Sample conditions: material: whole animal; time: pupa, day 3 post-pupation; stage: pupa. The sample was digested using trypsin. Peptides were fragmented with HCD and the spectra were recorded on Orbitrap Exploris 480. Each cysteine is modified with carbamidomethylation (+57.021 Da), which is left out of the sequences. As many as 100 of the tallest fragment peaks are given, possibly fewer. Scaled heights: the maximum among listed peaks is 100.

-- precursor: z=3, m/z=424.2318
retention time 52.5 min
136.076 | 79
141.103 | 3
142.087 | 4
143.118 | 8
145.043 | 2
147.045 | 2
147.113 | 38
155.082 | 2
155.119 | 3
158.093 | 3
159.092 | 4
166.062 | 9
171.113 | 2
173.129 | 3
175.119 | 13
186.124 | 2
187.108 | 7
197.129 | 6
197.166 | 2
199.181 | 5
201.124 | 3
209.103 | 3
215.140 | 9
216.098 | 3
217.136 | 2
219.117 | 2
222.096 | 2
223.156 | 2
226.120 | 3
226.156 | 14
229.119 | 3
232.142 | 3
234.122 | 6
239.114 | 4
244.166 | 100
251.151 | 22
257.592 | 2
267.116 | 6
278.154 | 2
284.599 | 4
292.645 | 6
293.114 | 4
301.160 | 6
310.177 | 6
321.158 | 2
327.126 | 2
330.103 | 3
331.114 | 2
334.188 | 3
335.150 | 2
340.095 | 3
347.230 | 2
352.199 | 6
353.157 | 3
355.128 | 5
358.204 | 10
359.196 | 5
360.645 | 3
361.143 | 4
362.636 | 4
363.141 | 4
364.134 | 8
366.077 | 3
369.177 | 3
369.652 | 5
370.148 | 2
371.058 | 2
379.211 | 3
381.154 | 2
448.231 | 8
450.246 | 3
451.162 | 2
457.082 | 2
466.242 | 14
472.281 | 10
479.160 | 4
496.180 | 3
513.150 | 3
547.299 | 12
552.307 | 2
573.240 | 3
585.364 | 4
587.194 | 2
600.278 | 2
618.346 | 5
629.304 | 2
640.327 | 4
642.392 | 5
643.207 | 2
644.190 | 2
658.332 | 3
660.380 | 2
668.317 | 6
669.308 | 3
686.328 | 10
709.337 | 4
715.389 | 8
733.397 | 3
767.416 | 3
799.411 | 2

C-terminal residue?
K, lysine.

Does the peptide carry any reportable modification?
No modification to report.

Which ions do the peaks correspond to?
147.113 [y1], 244.166 [y2], 359.196 [y3], 472.281 [y4], 585.364 [y5], 251.151 [b2], 352.199 [b3], 466.242 [b4], 629.304 [b5], 686.328 [b6], 799.411 [b7], 226.156 [y2-H2O], 334.188 [b3-H2O], 448.231 [b4-H2O], 668.317 [b6-H2O], 669.308 [b6-NH3], 335.150 [b6-NH3(2+)], 223.156 [a2], 658.332 [a6], 143.118 [internal GI-CO], 171.113 [internal GI], 201.124 [internal ID-CO], 216.098 [internal TN], 229.119 [internal ID], 239.114 [internal HT], 353.157 [internal HTN], 136.076 [imm Y]

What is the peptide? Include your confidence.
IHTNYGIIDPK (very strong, 99%)

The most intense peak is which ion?
The m/z 244.166 peak is y2, meaning the last 2 residues (PK), charge 1+.

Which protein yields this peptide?
FERM domain-containing protein (A0A8R2R863), residues 1742 to 1752; the same sequence is also encoded elsewhere (other genes: 8).

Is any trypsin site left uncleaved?
Missed sites: 0.

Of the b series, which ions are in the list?
b2, b3, b4, b5, b6 and b7.